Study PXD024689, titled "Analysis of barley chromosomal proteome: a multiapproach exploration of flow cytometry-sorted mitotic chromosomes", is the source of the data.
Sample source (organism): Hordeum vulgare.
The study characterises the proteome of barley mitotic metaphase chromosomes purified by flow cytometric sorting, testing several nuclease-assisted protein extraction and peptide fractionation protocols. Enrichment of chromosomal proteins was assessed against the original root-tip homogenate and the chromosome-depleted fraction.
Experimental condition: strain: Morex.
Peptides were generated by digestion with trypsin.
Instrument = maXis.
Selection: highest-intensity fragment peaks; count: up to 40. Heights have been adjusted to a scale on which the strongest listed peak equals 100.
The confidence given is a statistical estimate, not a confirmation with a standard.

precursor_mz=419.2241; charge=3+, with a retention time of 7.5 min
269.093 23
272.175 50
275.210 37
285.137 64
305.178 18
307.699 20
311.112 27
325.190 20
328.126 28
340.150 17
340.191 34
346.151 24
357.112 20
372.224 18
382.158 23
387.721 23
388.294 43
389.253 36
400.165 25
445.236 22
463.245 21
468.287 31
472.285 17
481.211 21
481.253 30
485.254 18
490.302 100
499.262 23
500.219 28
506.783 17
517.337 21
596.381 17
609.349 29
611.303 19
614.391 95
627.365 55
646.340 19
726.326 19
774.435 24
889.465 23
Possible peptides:
1) NEFNHPELKK	0.99
Modifications: none; Monoisotopic mass: 1254.6357 Da; Precursor mass error: +11.8 ppm; Backbone bonds with an ion: 5 of 9; Protein: Eukaryotic translation initiation factor 3 subunit K (LOC123449627, F2EJQ4); Position in protein: 198-207; Measured neutral mass: 1254.650 Da; Stretches of unproven order: N1-E2, F3-H5
Fragment annotation: y2 = 275.210; y3 = 388.294; y4 = 517.337; y5 = 614.391; y5++ = 307.699; y8++ = 506.783; y5-H2O = 596.381; int PEL = 340.191; int PELK = 468.287